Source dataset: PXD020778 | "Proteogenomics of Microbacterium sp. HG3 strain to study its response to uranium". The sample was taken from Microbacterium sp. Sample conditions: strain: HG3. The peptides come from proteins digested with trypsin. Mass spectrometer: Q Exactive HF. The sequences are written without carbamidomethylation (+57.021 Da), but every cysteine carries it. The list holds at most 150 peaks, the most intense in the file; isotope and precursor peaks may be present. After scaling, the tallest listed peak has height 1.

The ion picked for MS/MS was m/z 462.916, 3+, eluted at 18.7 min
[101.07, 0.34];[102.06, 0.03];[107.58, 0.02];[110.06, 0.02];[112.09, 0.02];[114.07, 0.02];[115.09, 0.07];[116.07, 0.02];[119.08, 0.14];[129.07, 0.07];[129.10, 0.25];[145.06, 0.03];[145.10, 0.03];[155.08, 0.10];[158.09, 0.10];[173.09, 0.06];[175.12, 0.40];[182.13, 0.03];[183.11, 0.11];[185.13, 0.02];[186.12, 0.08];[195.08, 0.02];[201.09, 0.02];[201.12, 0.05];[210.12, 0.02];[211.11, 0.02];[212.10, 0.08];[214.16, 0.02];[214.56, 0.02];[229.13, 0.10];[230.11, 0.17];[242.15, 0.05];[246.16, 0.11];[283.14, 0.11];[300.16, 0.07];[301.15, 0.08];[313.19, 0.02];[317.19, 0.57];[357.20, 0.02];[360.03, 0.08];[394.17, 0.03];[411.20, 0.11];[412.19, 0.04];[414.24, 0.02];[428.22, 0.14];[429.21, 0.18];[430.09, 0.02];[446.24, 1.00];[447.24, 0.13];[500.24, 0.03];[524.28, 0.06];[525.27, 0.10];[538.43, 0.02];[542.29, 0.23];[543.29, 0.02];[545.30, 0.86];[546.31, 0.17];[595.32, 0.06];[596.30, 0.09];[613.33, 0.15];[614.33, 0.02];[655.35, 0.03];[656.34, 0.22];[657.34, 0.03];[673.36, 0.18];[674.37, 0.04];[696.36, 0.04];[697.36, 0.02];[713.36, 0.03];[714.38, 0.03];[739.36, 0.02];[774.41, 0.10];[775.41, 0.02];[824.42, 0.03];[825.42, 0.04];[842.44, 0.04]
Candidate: DGKQLATQVEAAR
Confidence: confident, 99%
Formula: C57H99N19O21
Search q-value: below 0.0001
Observed mass: 1385.726 Da
Identified fragments: [(175.12, "y1"), (246.16, "y2"), (317.19, "y3"), (446.24, "y4"), (545.30, "y5"), (673.36, "y6"), (774.41, "y7"), (301.15, "b3"), (429.21, "b4"), (542.29, "b5"), (613.33, "b6"), (714.38, "b7"), (842.44, "b8"), (158.09, "y1-17"), (229.13, "y2-17"), (428.22, "y4-18"), (655.35, "y6-18"), (656.34, "y6-17"), (283.14, "b3-18"), (411.20, "b4-18"), (412.19, "b4-17"), (524.28, "b5-18"), (525.27, "b5-17"), (595.32, "b6-18"), (596.30, "b6-17"), (696.36, "b7-18"), (824.42, "b8-18"), (145.06, "a2"), (145.10, "internal AT-28"), (155.08, "internal AT-18"), (173.09, "internal AT"), (185.13, "internal LA"), (186.12, "internal GK"), (201.09, "internal EA"), (212.10, "internal TQ-18"), (214.16, "internal QL-28"), (230.11, "internal TQ"), (242.15, "internal QL"), (313.19, "internal QLA"), (414.24, "internal QLAT"), (101.07, "imm. Q"), (102.06, "imm. E"), (112.09, "imm. R-17"), (447.24, "y4 M+1"), (543.29, "b5 M+1"), (546.31, "y5 M+1"), (614.33, "b6 M+1"), (657.34, "y6-17 M+1"), (674.37, "y6 M+1"), (697.36, "b7-18 M+1"), (775.41, "y7 M+1")]